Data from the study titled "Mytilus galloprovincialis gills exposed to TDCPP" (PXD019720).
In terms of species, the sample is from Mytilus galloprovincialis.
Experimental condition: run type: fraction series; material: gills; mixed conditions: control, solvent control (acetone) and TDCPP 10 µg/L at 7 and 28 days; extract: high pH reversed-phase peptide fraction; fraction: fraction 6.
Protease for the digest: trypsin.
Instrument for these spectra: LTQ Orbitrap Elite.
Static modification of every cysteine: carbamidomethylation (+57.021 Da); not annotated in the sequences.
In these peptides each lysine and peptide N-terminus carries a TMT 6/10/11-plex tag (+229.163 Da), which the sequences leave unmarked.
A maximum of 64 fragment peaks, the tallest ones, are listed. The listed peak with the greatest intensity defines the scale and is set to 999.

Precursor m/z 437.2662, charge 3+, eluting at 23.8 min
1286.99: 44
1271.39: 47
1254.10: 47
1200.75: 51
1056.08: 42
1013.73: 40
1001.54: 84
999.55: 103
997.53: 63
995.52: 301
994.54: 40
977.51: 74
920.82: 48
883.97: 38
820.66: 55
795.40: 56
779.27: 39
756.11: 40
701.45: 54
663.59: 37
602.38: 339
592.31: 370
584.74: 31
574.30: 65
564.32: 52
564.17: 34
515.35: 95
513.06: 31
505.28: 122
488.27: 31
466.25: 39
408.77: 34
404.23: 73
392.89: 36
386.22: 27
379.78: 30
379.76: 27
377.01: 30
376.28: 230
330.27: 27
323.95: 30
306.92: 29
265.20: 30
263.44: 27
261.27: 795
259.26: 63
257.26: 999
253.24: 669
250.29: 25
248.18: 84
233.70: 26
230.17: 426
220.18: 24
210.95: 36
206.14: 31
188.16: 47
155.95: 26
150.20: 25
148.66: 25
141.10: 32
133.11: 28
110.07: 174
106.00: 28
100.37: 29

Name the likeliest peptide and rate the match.
1. SSTSVSRK (prob. 95%)

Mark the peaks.
intact tag 230.17
y1+ 376.28
b2-H2O+ 386.22
b2+ 404.23
b3+ 505.28
y2-NH3+ 515.35
a4+ 564.32
b4-H2O+ 574.30
b4+ 592.31
y3-NH3+ 602.38
y4-NH3+ 701.45

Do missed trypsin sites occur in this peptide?
Yes, 1; the enzyme did not cut after R7.

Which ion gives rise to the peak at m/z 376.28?
m/z: 376.28 | Ion: y1+ | Description: the last residue (K), charge 1+

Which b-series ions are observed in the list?
b2, b3 and b4.

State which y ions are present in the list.
y1.